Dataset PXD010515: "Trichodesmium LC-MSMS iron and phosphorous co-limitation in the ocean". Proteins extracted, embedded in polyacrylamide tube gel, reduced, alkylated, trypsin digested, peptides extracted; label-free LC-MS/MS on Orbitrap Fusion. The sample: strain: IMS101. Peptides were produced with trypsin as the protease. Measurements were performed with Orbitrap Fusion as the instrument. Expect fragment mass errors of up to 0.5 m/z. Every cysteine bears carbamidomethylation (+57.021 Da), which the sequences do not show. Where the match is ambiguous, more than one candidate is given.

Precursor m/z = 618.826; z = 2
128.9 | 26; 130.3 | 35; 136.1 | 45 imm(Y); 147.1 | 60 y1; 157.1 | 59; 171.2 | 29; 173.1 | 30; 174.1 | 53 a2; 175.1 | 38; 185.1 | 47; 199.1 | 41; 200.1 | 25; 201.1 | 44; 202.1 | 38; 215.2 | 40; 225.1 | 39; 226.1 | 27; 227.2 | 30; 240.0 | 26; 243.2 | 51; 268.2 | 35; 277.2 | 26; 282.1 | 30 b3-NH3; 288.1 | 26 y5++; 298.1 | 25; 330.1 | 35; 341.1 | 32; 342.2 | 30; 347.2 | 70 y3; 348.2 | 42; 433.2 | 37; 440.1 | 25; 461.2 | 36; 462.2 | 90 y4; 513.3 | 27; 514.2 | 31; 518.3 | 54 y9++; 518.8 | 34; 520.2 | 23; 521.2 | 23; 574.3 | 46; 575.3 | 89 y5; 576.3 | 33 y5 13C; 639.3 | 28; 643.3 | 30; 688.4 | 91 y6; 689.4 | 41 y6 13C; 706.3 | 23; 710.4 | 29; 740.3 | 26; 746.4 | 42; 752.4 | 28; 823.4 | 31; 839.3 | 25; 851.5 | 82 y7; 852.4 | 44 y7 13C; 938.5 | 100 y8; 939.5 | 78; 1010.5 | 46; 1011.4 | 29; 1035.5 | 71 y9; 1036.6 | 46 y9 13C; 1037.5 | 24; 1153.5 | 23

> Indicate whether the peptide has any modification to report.
No, none to report.

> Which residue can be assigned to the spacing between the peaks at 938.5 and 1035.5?
The observed gap, 97.0, agrees with the residue mass of proline (P), 97.1.

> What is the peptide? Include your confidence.
NSPSYIIDSLK
Conf.: 99%

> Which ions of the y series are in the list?
y1, y3, y4, y5, y6, y7, y8 and y9.

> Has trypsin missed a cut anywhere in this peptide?
None present.

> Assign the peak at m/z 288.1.
m/z 288.1 is due to y5++, that is, the last 5 residues (IDSLK), charge 2+.